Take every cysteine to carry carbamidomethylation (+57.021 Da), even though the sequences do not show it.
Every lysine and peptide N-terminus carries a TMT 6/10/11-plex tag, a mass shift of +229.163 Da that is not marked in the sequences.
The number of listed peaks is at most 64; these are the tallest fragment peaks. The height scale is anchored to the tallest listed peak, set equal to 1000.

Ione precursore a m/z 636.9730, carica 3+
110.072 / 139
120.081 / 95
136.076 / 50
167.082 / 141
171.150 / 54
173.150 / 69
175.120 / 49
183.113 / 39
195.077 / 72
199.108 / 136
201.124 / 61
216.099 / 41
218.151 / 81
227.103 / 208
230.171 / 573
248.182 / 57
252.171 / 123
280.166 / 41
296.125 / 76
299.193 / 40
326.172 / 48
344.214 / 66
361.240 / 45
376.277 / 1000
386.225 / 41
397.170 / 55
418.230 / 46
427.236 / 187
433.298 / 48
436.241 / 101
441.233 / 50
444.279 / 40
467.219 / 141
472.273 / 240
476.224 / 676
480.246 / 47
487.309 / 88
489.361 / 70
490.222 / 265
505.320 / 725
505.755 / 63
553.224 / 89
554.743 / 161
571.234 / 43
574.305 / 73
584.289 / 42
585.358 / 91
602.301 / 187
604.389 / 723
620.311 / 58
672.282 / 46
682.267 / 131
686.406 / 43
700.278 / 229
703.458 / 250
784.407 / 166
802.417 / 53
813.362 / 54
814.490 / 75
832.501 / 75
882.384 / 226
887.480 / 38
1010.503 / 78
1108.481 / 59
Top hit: S[+79.9663]SSELS[+79.9663]PEVVEK - 85% / SS[+79.9663]SELS[+79.9663]PEVVEK - 15%
The site of the modification is ambiguous.
Modifications: phosphorylation on S1 and phosphorylation on S6
Formula: C70[13C]8H133N15[15N]2O33P2
Mass error: +1.9 ppm
Neutral mass: 1907.897 Da
Order not shown by the fragments: S6-P7
Marked peaks for the leading candidate:
110.072 / 139 "unassigned"
120.081 / 95 "unassigned"
136.076 / 50 "unassigned"
167.082 / 141 "unassigned"
171.150 / 54 "unassigned"
173.150 / 69 "unassigned"
175.120 / 49 "unassigned"
183.113 / 39 "unassigned"
195.077 / 72 "unassigned"
199.108 / 136 "int PE-CO"
201.124 / 61 "unassigned"
216.099 / 41 "unassigned"
218.151 / 81 "unassigned"
227.103 / 208 "int PE"
230.171 / 573 "whole tag"
248.182 / 57 "unassigned"
252.171 / 123 "unassigned"
280.166 / 41 "unassigned"
296.125 / 76 "unassigned"
299.193 / 40 "unassigned"
326.172 / 48 "int PEV"
344.214 / 66 "unassigned"
361.240 / 45 "unassigned"
376.277 / 1000 "y1"
386.225 / 41 "b2-H3PO4"
397.170 / 55 "b1"
418.230 / 46 "unassigned"
427.236 / 187 "unassigned"
433.298 / 48 "unassigned"
436.241 / 101 "unassigned"
441.233 / 50 "unassigned"
444.279 / 40 "unassigned"
467.219 / 141 "unassigned"
472.273 / 240 "unassigned"
476.224 / 676 "unassigned"
480.246 / 47 "unassigned"
487.309 / 88 "y2-H2O"
489.361 / 70 "unassigned"
490.222 / 265 "unassigned"
505.320 / 725 "y2"
505.755 / 63 "unassigned"
553.224 / 89 "b3-H2O"
554.743 / 161 "unassigned"
571.234 / 43 "b3"
574.305 / 73 "unassigned"
584.289 / 42 "unassigned"
585.358 / 91 "unassigned"
602.301 / 187 "b4-H3PO4"
604.389 / 723 "y3"
620.311 / 58 "unassigned"
672.282 / 46 "a4"
682.267 / 131 "b4-H2O"
686.406 / 43 "unassigned"
700.278 / 229 "b4"
703.458 / 250 "y4"
784.407 / 166 "unassigned"
802.417 / 53 "unassigned"
813.362 / 54 "b5"
814.490 / 75 "y5-H2O"
832.501 / 75 "y5"
882.384 / 226 "b6-H3PO4"
887.480 / 38 "unassigned"
1010.503 / 78 "unassigned"
1108.481 / 59 "b8-H3PO4"

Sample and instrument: Source organism: Mus musculus. The sample: strain: C57BL/6J; material: pancreatic islets.